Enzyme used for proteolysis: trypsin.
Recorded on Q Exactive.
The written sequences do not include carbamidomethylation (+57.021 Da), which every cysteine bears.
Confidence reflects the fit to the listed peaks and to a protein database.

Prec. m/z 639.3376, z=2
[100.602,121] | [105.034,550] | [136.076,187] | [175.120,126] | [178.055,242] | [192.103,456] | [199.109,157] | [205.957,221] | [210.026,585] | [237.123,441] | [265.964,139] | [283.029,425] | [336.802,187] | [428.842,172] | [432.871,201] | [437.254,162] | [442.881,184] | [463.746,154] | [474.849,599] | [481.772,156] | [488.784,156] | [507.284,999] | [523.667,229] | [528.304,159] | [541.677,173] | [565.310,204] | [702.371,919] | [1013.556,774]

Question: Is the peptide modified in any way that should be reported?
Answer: No modification to report.

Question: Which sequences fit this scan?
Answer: YTPTIHQVYR
Certainty: high, 99%

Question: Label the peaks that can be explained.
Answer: 136.076 = Y immonium, 175.120 = y1, 199.109 = internal-TP, 237.123 = a2, 437.254 = y3, 507.284 = y8^2+, 565.310 = y4, 702.371 = y5, 1013.556 = y8